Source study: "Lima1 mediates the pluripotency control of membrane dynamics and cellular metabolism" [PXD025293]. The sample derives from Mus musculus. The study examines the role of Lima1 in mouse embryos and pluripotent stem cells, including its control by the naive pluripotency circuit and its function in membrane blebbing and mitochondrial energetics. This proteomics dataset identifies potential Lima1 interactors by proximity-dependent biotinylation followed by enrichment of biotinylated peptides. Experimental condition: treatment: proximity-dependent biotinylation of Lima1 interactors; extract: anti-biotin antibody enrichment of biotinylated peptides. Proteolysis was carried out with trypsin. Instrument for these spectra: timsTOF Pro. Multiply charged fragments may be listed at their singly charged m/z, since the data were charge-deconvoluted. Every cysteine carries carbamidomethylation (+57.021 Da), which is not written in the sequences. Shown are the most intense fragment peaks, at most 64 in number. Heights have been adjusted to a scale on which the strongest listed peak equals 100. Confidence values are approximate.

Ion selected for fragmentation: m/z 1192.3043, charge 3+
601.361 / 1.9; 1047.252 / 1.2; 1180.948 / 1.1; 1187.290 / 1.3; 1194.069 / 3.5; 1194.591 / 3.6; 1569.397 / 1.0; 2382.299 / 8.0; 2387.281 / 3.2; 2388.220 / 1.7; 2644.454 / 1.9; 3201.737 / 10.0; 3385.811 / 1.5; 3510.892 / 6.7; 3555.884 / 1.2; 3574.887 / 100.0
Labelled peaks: 3574.887 = precursor; 3201.737 = y30; 601.361 = y6
Likeliest peptide: STGGAPTFNVTVTM[+15.9949]TAKTLVLLM[+15.9949]GKEGVHGGLINK
ID confidence: low, 60%
Could also be: none